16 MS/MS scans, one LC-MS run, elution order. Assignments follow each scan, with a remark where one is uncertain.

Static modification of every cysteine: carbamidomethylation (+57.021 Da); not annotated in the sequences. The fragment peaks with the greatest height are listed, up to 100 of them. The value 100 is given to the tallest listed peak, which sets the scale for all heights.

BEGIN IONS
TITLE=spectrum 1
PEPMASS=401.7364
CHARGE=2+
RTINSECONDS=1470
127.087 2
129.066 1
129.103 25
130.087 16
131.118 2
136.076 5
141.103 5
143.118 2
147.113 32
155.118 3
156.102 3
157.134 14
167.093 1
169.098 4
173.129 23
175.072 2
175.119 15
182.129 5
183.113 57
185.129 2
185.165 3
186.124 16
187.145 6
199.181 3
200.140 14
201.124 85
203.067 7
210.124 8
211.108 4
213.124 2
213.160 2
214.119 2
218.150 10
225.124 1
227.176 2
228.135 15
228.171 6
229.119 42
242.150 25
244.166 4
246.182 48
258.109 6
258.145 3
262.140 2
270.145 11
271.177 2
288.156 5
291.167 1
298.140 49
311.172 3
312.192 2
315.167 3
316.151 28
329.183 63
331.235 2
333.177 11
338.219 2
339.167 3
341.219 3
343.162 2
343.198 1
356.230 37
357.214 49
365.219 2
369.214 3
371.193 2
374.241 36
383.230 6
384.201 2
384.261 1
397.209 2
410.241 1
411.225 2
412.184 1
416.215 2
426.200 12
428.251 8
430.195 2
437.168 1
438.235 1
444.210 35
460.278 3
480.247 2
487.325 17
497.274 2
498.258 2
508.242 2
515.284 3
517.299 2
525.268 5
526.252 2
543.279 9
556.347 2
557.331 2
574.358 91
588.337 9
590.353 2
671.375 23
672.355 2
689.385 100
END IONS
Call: LDSIQVK (prob. 98%)
Identified fragments: 129.103 (y1-H2O); 130.087 (y1-NH3); 147.113 (y1); 175.072 (internal-DS-CO); 200.140 (internal-QV-CO); 201.124 (a2); 203.067 (internal-DS); 211.108 (b2-H2O); 228.135 (internal-QV); 228.171 (y2-H2O); 229.119 (b2); 242.150 (internal-IQ); 244.166 (y4²⁺); 246.182 (y2); 288.156 (a3); 298.140 (b3-H2O); 311.172 (internal-SIQ-H2O); 316.151 (b3); 329.183 (internal-SIQ); 341.219 (internal-IQV); 356.230 (y3-H2O); 357.214 (y3-NH3); 374.241 (y3); 411.225 (b4-H2O); 428.251 (internal-SIQV); 444.210 (internal-DSIQ); 487.325 (y4); 556.347 (y5-H2O); 557.331 (y5-NH3); 574.358 (y5); 671.375 (y6-H2O); 672.355 (y6-NH3); 689.385 (y6)

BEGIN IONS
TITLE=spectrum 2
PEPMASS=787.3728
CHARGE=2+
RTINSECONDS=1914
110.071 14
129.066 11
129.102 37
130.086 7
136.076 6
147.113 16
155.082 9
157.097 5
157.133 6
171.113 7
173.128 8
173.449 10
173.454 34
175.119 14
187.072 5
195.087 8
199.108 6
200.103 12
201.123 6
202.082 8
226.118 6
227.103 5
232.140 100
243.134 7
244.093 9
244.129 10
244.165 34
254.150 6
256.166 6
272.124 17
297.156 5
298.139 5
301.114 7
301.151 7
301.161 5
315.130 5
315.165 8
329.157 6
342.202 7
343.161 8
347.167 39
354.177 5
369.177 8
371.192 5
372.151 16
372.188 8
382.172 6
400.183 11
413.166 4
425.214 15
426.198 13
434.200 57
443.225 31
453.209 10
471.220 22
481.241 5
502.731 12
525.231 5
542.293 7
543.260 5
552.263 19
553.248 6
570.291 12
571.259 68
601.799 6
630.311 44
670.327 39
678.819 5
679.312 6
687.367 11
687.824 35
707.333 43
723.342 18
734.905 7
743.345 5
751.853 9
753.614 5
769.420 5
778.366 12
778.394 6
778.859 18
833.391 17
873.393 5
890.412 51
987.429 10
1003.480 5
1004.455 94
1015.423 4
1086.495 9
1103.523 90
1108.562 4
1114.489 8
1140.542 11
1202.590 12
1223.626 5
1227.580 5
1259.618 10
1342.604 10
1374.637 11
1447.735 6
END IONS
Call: no peptide assigned

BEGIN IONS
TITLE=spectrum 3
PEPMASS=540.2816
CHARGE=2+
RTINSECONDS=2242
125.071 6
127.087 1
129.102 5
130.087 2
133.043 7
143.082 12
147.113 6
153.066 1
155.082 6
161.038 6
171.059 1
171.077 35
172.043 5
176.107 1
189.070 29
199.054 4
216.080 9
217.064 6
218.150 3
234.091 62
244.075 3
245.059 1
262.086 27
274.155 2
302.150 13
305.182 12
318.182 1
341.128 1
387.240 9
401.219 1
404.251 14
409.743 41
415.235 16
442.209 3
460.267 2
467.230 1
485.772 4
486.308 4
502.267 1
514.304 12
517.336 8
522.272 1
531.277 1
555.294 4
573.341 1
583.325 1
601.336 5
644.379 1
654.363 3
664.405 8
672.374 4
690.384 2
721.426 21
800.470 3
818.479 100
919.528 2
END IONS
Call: MGIVTINGM(+15.99)K (prob. 50%)
Identified fragments: 129.102 (y1-H2O); 130.087 (y1-NH3); 147.113 (y1); 171.059 (b2-H2O); 189.070 (b2); 274.155 (a3); 302.150 (b3); 401.219 (b4); 502.267 (b5); 531.277 (precursor-H2O²⁺)

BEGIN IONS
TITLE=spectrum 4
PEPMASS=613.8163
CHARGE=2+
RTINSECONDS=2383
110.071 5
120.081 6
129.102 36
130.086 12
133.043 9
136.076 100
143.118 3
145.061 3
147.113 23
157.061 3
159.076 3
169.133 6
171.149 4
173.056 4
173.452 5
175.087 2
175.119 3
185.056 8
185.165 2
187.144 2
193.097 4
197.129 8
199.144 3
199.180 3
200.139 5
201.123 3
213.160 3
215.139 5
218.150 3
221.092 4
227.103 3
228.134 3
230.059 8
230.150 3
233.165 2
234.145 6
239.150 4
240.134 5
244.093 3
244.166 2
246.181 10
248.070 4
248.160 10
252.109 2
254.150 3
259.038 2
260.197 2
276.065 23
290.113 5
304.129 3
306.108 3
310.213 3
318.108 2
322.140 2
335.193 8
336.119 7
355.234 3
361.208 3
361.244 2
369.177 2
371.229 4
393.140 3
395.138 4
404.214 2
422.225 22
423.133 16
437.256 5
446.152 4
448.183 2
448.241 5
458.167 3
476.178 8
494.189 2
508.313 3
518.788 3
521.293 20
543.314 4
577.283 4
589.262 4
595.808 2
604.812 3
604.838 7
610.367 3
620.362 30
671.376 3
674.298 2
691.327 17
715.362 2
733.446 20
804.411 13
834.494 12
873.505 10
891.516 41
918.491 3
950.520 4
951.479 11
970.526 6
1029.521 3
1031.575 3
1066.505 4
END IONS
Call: none found

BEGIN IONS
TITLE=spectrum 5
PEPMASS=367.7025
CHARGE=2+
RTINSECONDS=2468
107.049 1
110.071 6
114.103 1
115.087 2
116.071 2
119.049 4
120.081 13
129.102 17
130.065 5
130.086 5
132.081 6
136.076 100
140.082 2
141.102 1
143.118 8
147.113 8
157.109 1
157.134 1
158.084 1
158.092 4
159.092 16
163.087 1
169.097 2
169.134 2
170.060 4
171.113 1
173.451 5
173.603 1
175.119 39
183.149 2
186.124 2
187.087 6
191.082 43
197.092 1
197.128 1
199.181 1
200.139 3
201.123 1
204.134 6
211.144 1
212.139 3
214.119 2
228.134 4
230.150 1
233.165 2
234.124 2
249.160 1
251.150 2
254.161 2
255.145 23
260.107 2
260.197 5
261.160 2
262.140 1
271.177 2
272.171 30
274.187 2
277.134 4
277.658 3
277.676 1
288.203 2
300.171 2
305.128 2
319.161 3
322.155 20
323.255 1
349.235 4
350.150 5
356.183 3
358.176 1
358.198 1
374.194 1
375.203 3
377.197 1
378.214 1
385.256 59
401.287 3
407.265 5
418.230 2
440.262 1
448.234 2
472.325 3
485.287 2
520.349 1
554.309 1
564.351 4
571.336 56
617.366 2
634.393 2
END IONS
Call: unassigned

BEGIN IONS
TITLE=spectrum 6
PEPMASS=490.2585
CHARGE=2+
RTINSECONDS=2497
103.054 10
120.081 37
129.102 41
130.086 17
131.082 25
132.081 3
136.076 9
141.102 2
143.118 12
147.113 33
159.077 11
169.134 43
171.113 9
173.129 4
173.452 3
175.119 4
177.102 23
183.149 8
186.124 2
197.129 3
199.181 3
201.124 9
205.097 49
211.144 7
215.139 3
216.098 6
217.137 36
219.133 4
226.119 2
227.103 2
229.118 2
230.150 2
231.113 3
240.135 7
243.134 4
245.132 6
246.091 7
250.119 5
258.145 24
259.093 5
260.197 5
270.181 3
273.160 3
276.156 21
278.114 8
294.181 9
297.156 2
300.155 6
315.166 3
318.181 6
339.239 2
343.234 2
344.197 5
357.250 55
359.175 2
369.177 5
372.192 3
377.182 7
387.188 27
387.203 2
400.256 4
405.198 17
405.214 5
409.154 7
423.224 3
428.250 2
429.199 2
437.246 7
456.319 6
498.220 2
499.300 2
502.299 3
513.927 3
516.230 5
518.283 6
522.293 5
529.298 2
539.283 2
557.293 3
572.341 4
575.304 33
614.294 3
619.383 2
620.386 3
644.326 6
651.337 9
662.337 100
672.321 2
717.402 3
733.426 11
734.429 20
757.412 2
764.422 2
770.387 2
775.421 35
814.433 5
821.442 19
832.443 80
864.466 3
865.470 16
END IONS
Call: FGLSGIEEK (prob. 99%)
Identified fragments: 120.081 (imm. F); 129.102 (y1-H2O); 130.086 (y1-NH3); 143.118 (internal-GL-CO); 147.113 (y1); 171.113 (internal-GL); 173.129 (internal-LS-CO); 177.102 (a2); 201.124 (internal-LS); 205.097 (b2); 215.139 (internal-IE-CO); 243.134 (internal-IE); 258.145 (y2-H2O); 259.093 (internal-EE); 276.156 (y2); 300.155 (internal-GIE); 315.166 (internal-GLSG); 318.181 (b3); 387.188 (y3-H2O); 387.203 (b4-H2O); 405.198 (y3); 405.214 (b4); 429.199 (internal-GIEE); 518.283 (y4); 557.293 (y5-H2O); 575.304 (y5); 644.326 (y6-H2O); 662.337 (y6); 757.412 (y7-H2O); 775.421 (y7); 814.433 (y8-H2O); 832.443 (y8)
Apparently also in the isolation window: IMNYVPIK/2 at m/z 489.28, with 245.132 (b2); 260.197 (y2); 357.250 (y3); 359.175 (b3); 456.319 (y4); 619.383 (y5); 733.426 (y6); 864.466 (y7)

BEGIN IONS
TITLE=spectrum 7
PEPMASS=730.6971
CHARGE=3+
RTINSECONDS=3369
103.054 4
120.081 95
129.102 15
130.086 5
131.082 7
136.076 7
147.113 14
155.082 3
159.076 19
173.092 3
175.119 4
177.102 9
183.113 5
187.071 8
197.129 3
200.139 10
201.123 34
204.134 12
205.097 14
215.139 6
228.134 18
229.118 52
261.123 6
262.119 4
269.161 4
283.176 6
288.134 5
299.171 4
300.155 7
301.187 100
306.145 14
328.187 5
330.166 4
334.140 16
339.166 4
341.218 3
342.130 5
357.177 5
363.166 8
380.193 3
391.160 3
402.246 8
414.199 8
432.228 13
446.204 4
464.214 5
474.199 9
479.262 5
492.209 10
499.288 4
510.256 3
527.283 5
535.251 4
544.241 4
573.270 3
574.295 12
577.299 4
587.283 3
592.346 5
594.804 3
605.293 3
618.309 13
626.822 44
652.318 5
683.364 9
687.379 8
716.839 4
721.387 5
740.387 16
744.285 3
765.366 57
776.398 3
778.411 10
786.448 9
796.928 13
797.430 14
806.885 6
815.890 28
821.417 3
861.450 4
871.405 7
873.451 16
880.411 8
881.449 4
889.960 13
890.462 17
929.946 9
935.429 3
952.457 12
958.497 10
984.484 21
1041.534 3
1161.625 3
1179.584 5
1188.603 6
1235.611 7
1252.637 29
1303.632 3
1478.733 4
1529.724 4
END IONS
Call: unknown

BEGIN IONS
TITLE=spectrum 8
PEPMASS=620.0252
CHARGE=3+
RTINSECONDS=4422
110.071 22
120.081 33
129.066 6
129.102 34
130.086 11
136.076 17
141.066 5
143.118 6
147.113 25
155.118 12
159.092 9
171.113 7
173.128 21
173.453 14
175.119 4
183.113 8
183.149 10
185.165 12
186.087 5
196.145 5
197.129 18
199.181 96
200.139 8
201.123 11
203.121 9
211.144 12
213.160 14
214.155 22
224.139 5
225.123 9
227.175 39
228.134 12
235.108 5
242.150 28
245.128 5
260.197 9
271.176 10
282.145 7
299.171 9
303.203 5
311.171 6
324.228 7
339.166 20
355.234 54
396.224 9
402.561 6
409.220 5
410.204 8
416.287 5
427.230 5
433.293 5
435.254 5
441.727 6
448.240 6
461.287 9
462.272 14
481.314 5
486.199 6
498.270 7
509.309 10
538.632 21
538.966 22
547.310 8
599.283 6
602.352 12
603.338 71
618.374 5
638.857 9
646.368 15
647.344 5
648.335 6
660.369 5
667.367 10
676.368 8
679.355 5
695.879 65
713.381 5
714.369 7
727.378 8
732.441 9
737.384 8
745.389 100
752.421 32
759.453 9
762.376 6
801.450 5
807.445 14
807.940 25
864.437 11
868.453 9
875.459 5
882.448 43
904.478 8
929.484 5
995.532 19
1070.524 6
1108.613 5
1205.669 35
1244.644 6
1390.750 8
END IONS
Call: none found

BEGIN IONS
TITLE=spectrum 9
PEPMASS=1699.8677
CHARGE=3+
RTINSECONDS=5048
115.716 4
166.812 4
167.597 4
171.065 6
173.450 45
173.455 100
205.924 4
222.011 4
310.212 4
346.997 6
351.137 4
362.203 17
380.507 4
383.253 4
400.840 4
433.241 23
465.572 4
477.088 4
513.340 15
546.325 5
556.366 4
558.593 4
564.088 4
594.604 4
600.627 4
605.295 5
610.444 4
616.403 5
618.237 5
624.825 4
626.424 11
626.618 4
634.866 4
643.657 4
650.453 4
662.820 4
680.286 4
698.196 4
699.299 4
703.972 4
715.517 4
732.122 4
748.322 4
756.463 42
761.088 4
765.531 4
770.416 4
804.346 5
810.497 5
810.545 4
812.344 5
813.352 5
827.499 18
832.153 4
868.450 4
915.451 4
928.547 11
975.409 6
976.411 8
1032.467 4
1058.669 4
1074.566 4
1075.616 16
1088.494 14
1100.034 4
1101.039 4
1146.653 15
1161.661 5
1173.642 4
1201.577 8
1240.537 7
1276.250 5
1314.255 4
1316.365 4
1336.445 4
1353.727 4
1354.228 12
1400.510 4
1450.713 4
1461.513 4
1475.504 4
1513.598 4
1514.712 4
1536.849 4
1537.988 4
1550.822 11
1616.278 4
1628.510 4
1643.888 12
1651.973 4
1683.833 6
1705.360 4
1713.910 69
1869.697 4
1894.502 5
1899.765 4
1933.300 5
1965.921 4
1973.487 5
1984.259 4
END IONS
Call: none found

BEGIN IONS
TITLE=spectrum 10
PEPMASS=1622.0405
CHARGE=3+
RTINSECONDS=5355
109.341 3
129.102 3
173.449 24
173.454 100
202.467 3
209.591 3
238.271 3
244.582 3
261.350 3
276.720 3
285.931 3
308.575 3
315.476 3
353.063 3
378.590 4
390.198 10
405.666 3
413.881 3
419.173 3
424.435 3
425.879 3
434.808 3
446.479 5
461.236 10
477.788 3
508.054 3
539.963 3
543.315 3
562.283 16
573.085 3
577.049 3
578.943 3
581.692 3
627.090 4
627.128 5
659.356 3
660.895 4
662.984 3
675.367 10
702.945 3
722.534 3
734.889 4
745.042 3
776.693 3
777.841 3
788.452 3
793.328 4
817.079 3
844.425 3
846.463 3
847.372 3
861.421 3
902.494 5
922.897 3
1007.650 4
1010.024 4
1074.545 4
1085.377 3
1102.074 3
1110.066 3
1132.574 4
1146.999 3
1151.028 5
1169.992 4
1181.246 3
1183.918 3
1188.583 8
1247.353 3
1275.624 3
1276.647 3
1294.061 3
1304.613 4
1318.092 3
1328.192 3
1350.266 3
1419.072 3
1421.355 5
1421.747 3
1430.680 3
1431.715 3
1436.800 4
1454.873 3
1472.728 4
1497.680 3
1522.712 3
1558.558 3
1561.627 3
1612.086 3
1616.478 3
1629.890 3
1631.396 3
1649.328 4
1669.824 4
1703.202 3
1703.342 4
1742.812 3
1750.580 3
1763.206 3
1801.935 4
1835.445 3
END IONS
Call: unidentified

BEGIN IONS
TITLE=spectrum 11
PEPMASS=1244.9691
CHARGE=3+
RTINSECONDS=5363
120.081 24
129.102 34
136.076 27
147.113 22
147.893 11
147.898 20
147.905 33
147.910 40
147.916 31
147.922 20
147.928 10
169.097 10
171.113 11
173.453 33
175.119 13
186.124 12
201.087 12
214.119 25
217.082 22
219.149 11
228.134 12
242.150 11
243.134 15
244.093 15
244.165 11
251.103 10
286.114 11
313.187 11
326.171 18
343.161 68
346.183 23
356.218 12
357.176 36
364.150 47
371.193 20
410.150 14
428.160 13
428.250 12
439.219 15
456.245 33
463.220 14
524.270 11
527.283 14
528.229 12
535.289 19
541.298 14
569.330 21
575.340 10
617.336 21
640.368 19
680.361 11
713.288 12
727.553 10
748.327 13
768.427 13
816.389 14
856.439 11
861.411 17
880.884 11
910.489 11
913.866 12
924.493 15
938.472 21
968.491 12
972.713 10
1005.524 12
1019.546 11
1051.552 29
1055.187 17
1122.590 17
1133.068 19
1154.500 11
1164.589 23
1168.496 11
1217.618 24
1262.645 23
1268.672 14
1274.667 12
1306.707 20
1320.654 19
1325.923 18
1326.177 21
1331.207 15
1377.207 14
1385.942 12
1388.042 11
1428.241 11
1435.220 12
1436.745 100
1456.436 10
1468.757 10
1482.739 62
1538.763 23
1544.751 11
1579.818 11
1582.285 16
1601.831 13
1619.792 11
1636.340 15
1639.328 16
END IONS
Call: no peptide assigned

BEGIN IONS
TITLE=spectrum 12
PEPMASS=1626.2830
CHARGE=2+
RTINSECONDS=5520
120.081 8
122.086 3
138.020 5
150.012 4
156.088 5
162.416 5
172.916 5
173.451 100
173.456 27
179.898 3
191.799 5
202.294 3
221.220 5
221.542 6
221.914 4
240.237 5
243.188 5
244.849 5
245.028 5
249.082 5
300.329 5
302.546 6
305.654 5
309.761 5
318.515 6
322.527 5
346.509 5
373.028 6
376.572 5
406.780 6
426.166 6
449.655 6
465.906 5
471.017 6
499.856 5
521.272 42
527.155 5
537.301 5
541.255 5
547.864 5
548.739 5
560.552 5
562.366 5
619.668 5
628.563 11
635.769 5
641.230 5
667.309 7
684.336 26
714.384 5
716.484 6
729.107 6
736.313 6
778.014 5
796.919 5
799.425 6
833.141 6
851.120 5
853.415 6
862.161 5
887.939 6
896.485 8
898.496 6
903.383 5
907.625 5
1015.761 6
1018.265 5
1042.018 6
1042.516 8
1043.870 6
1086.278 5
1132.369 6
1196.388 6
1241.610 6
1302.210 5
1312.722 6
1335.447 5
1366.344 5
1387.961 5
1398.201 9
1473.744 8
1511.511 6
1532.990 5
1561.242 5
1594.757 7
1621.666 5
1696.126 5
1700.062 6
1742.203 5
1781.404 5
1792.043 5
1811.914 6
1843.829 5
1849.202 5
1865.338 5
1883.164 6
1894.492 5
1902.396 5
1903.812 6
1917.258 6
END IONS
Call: unassigned

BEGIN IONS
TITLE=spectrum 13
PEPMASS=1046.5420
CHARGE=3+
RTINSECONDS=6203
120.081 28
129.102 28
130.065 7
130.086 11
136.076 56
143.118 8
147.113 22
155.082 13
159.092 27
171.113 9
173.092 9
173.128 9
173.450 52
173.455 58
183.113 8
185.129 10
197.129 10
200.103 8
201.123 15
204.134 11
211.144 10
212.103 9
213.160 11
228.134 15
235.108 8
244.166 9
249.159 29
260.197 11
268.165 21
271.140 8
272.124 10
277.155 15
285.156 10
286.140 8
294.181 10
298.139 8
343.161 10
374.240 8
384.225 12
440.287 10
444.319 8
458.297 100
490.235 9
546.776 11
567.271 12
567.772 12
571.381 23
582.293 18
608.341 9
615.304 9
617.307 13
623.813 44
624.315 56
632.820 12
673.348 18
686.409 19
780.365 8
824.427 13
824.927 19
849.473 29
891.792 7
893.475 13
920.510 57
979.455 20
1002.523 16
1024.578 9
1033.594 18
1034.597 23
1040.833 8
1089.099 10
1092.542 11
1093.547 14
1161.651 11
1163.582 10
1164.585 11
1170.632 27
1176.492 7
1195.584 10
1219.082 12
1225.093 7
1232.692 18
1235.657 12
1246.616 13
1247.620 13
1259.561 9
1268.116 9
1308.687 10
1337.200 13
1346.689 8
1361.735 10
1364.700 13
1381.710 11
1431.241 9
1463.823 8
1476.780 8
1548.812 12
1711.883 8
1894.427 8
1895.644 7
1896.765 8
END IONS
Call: YLTSGFEYETIWALGAHLGIQDLDLIAK (prob. 90%)
Identified fragments: 120.081 (imm. F); 129.102 (y1-H2O); 130.086 (y1-NH3); 136.076 (imm. Y); 147.113 (y1); 159.092 (imm. W); 201.123 (y2-NH3); 249.159 (a2); 277.155 (b2); 444.319 (y4); 1024.578 (y19²⁺); 1089.099 (y20²⁺); 1170.632 (y21²⁺); 1225.093 (b22-NH3²⁺); 1308.687 (y23²⁺); 1337.200 (y24²⁺); 1431.241 (y26²⁺); 1463.823 (y14)

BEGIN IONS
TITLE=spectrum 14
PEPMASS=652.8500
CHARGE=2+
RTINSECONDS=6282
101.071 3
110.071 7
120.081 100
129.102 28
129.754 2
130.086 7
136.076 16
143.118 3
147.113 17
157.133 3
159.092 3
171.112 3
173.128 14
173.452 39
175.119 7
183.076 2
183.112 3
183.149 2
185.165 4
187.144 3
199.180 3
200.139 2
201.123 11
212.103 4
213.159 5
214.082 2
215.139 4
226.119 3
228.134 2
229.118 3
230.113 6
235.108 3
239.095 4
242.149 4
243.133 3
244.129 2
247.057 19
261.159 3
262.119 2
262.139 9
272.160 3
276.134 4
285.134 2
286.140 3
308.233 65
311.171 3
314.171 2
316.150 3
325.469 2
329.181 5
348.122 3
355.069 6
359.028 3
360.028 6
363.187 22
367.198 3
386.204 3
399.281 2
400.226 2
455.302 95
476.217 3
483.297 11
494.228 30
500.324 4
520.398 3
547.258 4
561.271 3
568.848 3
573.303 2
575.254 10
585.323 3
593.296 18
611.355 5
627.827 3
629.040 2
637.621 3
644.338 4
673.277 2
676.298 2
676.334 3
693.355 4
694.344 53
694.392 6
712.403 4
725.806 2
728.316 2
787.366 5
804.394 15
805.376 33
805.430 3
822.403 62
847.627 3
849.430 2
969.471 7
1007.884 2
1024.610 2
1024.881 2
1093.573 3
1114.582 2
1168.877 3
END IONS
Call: no peptide assigned

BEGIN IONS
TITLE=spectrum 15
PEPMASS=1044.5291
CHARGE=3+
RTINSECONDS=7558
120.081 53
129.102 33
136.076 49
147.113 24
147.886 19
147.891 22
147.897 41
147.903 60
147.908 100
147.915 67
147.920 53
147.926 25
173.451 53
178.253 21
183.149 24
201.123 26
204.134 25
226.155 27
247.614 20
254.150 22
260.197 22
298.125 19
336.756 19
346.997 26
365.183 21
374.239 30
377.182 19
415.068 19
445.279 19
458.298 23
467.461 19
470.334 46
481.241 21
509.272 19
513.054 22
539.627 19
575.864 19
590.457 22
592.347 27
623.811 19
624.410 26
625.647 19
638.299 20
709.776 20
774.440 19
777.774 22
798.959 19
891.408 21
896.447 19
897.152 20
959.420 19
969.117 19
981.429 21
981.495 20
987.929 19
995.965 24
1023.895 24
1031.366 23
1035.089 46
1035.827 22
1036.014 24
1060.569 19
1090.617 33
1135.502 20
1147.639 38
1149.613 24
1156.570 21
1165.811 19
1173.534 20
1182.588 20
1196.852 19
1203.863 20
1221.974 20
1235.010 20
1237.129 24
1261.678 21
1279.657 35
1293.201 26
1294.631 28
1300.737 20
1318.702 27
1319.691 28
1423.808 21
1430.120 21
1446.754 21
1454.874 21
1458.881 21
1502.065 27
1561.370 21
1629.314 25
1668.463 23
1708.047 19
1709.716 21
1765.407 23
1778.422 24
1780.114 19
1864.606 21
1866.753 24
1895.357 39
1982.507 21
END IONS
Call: not identified

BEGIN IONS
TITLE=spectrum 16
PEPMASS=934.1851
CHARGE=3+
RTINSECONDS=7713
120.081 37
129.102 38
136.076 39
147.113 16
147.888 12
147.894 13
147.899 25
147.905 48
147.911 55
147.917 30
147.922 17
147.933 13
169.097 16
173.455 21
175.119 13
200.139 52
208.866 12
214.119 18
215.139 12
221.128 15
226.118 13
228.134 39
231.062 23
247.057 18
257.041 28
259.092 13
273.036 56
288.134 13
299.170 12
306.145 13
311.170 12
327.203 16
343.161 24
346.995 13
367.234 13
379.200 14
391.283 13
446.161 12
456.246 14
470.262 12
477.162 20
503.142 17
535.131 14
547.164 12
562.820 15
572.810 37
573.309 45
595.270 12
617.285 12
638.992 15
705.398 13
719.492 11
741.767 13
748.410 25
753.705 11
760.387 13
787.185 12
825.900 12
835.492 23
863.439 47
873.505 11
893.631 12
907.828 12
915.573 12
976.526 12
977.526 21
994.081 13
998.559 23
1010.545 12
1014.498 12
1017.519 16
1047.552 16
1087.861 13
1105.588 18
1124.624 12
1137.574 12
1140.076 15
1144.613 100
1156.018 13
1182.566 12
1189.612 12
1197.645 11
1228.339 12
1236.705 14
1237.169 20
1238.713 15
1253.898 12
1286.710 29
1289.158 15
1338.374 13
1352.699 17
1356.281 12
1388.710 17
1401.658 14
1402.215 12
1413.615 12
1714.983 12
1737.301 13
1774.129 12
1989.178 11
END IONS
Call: no confident match

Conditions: Species in the dataset: Sulfurospirillum multivorans and Sulfurospirillum cavolei NBRC 109482. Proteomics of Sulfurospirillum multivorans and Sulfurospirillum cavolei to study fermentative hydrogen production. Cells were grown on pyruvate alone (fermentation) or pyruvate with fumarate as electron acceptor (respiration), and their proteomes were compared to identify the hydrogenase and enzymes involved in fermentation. Sample conditions: material: cells; extract: crude extract, short SDS gel cleanup. The proteins underwent trypsin digestion. Mass spectrometer Orbitrap Fusion, fragmentation HCD.